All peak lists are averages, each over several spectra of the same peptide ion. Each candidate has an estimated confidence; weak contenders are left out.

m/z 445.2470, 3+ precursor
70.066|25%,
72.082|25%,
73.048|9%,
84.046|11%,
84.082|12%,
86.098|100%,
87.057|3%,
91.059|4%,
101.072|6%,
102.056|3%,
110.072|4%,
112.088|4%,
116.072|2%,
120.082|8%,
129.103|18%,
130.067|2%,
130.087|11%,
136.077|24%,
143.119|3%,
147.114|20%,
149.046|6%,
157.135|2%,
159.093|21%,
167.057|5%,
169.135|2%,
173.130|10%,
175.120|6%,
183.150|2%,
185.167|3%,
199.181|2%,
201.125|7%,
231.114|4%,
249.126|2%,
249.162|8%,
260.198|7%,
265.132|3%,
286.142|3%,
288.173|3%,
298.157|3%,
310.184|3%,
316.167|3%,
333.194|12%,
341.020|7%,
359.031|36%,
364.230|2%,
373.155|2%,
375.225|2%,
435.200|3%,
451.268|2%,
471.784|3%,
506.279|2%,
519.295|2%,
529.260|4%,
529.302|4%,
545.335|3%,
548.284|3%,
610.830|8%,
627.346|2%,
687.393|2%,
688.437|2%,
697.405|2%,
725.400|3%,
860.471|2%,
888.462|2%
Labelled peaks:
86.10	immonium L/I
70.07	immonium P
72.08	immonium V
136.08	immonium Y
159.09	immonium W
147.11	y1
129.10	y1-H2O
84.08	immonium K-NH3
333.19	y2
130.09	y1-NH3
610.83	y10++
249.16	a2
112.09	immonium R-NH3
529.30	y9++
316.17	y2-NH3
548.28	b4
435.20	int(YDR)
471.78	y8++
519.30	y4
687.39	y6
Proposed peptide: LYDRVPASVWK
How sure: 99%
Other possibilities: n/a
Modifications: none; Molecular formula: C63H96N16O16; Explained intensity: 60%

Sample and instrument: The sample comes from Escherichia coli. Fragment ions were generated by HCD.